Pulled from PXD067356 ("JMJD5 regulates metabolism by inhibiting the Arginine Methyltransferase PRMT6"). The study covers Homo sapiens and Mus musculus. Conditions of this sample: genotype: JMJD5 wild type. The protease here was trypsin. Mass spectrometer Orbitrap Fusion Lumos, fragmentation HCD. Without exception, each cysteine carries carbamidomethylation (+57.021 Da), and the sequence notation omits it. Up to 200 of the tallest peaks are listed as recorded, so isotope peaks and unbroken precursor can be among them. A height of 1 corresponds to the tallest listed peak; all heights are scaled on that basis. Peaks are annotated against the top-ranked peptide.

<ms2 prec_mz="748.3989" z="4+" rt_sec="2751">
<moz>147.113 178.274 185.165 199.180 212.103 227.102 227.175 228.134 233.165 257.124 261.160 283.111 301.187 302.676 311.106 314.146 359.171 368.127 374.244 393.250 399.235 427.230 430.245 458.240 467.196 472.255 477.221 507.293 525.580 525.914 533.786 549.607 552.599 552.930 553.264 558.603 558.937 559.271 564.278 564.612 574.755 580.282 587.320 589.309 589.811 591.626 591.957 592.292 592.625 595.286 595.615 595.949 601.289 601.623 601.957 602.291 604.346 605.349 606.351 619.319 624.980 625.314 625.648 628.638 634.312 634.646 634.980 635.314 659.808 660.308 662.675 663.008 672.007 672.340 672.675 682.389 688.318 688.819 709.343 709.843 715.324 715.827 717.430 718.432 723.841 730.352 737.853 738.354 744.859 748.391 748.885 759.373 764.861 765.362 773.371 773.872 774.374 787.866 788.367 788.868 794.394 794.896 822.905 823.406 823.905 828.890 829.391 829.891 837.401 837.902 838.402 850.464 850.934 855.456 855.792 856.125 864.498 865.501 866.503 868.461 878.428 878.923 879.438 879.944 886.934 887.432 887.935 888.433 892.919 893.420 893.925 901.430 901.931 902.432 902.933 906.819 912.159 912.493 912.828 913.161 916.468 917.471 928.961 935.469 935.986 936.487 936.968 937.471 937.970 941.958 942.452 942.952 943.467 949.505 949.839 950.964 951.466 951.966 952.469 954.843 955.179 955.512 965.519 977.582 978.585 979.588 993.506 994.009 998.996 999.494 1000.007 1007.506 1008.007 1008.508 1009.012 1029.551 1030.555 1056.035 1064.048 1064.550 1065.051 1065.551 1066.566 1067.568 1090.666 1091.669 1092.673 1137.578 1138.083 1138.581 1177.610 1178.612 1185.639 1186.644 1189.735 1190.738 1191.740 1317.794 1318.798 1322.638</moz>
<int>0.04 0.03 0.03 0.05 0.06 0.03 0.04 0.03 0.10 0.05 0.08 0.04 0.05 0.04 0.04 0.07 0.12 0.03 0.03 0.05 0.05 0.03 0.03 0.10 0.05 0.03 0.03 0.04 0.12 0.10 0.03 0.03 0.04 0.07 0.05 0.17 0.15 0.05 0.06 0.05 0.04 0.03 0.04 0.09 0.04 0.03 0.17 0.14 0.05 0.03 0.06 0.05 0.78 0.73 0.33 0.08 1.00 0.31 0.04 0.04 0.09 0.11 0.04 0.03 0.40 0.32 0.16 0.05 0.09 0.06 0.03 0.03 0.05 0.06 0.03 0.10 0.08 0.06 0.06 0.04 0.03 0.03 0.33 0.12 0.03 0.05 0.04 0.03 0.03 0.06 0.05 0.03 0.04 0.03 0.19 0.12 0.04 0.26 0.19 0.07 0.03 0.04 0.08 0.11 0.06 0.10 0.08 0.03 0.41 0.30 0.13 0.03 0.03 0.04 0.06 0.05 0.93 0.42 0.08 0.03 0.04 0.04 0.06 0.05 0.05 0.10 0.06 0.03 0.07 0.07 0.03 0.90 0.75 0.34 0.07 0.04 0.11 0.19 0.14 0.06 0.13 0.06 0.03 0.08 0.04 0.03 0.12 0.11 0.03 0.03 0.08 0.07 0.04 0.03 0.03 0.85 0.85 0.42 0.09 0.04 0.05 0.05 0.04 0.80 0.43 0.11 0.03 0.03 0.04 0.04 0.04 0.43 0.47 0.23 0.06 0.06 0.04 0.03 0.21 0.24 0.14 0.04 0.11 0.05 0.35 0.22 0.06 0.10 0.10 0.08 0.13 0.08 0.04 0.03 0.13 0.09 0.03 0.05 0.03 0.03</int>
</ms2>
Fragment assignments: 147.113 -> y1+ | 393.250 -> y3+ | 507.293 -> y4+ | 604.346 -> y5+ | 302.676 -> y5++ | 717.430 -> y6+ | 864.498 -> y7+ | 977.582 -> y8+ | 1090.666 -> y9+ | 1189.735 -> y10+ | 1317.794 -> y11+ | 855.456 -> y22+++ | 912.159 -> y24+++ | 954.843 -> y25+++ | 257.124 -> b3+ | 314.146 -> b4+ | 427.230 -> b5+ | 1322.638 -> b13+ | 730.352 -> b14++ | 787.866 -> b15++ | 525.580 -> b15+++ | 837.401 -> b16++ | 558.603 -> b16+++ | 901.430 -> b17++ | 601.289 -> b17+++ | 950.964 -> b18++ | 634.312 -> b18+++ | 1007.506 -> b19++ | 672.007 -> b19+++ | 1064.048 -> b20++ | 587.320 -> y5-NH3+ | 828.890 -> b16-NH3++ | 892.919 -> b17-NH3++ | 941.958 -> b18-H2O++ | 942.452 -> b18-NH3++ | 998.996 -> b19-NH3++ | 399.235 -> a5+ | 199.180 -> int IL-CO | 212.103 -> int PN | 227.175 -> int IL | 228.134 -> int VQ | 233.165 -> int LF-CO | 261.160 -> int LF | 359.171 -> int PNF | 374.244 -> int ILF | 458.240 -> int PNFV | 472.255 -> int FLPN | 525.914 -> b15+++ M+1 | 558.937 -> b16+++ M+1 | 559.271 -> b16+++ M+2 | 601.623 -> b17+++ M+1 | 601.957 -> b17+++ M+2 | 602.291 -> b17+++ M+3 | 605.349 -> y5+ M+1 | 606.351 -> y5+ M+2 | 634.646 -> b18+++ M+1 | 634.980 -> b18+++ M+2 | 635.314 -> b18+++ M+3 | 672.340 -> b19+++ M+1 | 672.675 -> b19+++ M+2 | 718.432 -> y6+ M+1 | 788.367 -> b15++ M+1 | 788.868 -> b15++ M+2 | 829.391 -> b16-NH3++ M+1 | 829.891 -> b16-NH3++ M+2 | 837.902 -> b16++ M+1 | 838.402 -> b16++ M+2 | 855.792 -> y22+++ M+1 | 856.125 -> y22+++ M+2 | 865.501 -> y7+ M+1 | 866.503 -> y7+ M+2 | 893.420 -> b17-NH3++ M+1 | 893.925 -> b17-NH3++ M+2 | 901.931 -> b17++ M+1 | 902.432 -> b17++ M+2 | 902.933 -> b17++ M+3 | 912.493 -> y24+++ M+1 | 912.828 -> y24+++ M+2 | 913.161 -> y24+++ M+3 | 942.952 -> b18-NH3++ M+1 | 951.466 -> b18++ M+1 | 951.966 -> b18++ M+2 | 952.469 -> b18++ M+3 | 955.179 -> y25+++ M+1 | 955.512 -> y25+++ M+2 | 978.585 -> y8+ M+1 | 979.588 -> y8+ M+2 | 999.494 -> b19-NH3++ M+1 | 1008.007 -> b19++ M+1 | 1008.508 -> b19++ M+2 | 1009.012 -> b19++ M+3 | 1064.550 -> b20++ M+1 | 1065.051 -> b20++ M+2 | 1065.551 -> b20++ M+3 | 1091.669 -> y9+ M+1 | 1092.673 -> y9+ M+2 | 1190.738 -> y10+ M+1 | 1191.740 -> y10+ M+2 | 1318.798 -> y11+ M+1
Interpretation: GAQGISCGRHLANHDVQVILFLPNFVK
Match probability: 99%
PTMs: only the fixed ones
Formula: C134H212N40O36S
Backbone bonds with an ion: 17 of 26
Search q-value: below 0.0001
Probable co-eluting peptide: M[+15.9949]YGVLPWNAFPGK, charge 2, m/z 748.37; its peaks: 301.187 -> y3+ | 311.106 -> b2+ | 368.127 -> b3+ | 467.196 -> b4+ | 580.282 -> b5+ | 916.468 -> y8+ | 1029.551 -> y9+ | 1185.639 -> y11+